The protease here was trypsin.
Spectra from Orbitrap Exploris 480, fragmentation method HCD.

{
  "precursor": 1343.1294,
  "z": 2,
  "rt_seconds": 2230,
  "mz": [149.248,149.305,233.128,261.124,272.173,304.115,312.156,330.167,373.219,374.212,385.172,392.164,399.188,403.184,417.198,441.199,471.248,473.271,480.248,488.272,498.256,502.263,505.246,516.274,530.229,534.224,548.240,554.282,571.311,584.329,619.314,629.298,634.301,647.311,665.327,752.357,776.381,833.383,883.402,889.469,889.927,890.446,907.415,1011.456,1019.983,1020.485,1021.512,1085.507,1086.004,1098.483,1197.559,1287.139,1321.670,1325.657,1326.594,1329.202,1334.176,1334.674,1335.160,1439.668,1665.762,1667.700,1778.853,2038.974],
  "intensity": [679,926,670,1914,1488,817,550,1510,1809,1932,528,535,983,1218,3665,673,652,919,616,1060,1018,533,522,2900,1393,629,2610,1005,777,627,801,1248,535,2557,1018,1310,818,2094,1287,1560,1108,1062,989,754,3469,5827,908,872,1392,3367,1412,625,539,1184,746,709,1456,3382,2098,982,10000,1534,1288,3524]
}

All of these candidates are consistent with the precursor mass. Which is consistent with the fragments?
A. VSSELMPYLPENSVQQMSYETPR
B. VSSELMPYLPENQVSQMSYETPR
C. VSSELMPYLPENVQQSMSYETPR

Option B, VSSELMPYLPENQVSQMSYETPR. Matches among the b and y ions: 19 for A, 21 for B and 19 for C.

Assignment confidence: near certain, 99%
Peak annotations:
int(PY-CO) 233.128
int(PY) 261.124
y2 272.173
int(SSE) 304.115
int(SEL-H2O) 312.156
int(SEL) 330.167
y3 373.219
b4-H2O 385.172
int(MPY) 392.164
b4 403.184
int(SSEL) 417.198
a5 488.272
b5-H2O 498.256
y4 502.263
int(LMPY) 505.246
b5 516.274
a6 619.314
b6-H2O 629.298
b6 647.311
y5 665.327
y6 752.357
y14(2+) 833.383
y7 883.402
y15(2+) 889.927
b8 907.415
y8 1011.456
y17(2+) 1019.983
y17(2+) M+1 1020.485
y18(2+) 1085.507
y18(2+) M+1 1086.004
y9 1098.483
y10 1197.559
y12 1439.668
y14 1665.762
y15 1778.853
y17 2038.974